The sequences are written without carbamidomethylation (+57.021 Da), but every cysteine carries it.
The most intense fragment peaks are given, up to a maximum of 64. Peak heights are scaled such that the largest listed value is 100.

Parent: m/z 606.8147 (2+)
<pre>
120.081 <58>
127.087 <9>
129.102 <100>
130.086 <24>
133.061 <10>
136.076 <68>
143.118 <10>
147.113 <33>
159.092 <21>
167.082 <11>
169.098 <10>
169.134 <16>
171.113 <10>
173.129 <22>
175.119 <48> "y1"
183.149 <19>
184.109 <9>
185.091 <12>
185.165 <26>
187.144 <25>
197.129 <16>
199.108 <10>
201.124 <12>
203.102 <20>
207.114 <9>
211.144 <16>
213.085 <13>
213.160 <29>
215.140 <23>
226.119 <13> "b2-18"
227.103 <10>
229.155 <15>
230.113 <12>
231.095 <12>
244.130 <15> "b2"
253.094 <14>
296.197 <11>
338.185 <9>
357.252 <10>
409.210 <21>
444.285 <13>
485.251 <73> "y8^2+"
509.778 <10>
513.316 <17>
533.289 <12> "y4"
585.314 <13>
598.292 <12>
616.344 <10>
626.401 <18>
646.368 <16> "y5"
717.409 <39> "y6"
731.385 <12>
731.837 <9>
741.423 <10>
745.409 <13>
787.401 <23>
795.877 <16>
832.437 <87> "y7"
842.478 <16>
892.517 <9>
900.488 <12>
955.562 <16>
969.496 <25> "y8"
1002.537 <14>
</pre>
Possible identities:
#1 (carb)-SLHDALCVVR 85%
Precursor error: +5.6 ppm
Explained intensity: 25%
Backbone bonds with an ion: 6 of 9
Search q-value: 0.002
Order taken from the database: S1-L2, C7-V9

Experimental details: Organism: Sporothrix sp. Proteins were digested with trypsin. The fragmentation method was HCD, and the measurements were made on Orbitrap Exploris 480.